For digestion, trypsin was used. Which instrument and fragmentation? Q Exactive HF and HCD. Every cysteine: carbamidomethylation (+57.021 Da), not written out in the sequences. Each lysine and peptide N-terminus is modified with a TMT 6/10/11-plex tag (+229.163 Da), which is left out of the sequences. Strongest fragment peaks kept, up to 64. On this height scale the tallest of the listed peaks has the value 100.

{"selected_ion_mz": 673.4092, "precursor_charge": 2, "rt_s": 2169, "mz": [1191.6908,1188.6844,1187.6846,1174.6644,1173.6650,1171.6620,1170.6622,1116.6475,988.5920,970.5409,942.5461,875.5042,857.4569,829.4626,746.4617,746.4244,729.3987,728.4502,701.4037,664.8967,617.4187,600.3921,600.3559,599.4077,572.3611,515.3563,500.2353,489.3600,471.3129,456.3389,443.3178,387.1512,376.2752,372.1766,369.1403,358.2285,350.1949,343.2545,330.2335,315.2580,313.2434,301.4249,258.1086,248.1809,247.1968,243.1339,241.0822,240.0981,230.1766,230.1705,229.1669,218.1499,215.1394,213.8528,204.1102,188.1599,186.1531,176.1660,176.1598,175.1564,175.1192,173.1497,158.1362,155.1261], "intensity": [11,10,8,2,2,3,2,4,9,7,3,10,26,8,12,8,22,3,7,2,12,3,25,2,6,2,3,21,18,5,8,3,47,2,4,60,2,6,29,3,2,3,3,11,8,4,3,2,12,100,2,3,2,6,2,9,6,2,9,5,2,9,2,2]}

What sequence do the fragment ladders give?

The uncharged mass of the precursor at m/z 673.4092 (2+) is 1344.804 Da.

Take water plus a proton (19.018) as the start and read the y series from the C-terminus:
y1 376.2752: +357.2574 = K(+229.16)
y2 489.3600: +113.0848 = L/I
y3 617.4187: +128.0587 = Q
y4 746.4617: +129.0430 = E
y5 875.5042: +129.0425 = E
y6 988.5920: +113.0878 = L/I
Spacing between the final y ion and MH+: 357.22 = Q with the terminal +229.16

In the b series, reading runs from the N-terminus and begins at a proton (1.007):
b1 358.2285: +357.2212 = Q with the terminal +229.16
b2 471.3129: +113.0844 = L/I
b3 600.3559: +129.0430 = E
b4 729.3987: +129.0428 = E
b5 857.4569: +128.0582 = Q
b6 970.5409: +113.0840 = L/I
Last b ion to whole peptide (MH+, less water): 357.26 = K(+229.16)

Peptide match QIEEQIK; calc. mass 1344.802 Da. Telling L from I takes more than these masses.

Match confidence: firm
Interpreted peaks: 376.2752 y_1+ +K, 489.3600 y_2+ +I, 617.4187 y_3+ +Q, 746.4617 y_4+ +E, 875.5042 y_5+ +E, 988.5920 y_6+ +I, 358.2285 b_1+ +Q, 471.3129 b_2+ +I, 600.3559 b_3+ +E, 729.3987 b_4+ +E, 857.4569 b_5+ +Q, 970.5409 b_6+ +I, 599.4077 y_3-H2O+, 600.3921 y_3-NH3+, 728.4502 y_4-H2O+, 330.2335 a_1+, 443.3178 a_2+, 572.3611 a_3+, 701.4037 a_4+, 829.4626 a_5+, 942.5461 a_6+, 664.8967 precursor-NH3++, 215.1394 internal IE-CO, 240.0981 internal EQ-H2O, 243.1339 internal IE, 258.1086 internal EQ, 369.1403 internal EEQ-H2O, 372.1766 internal IEE, 387.1512 internal EEQ, 500.2353 internal IEEQ, 230.1705 tag ion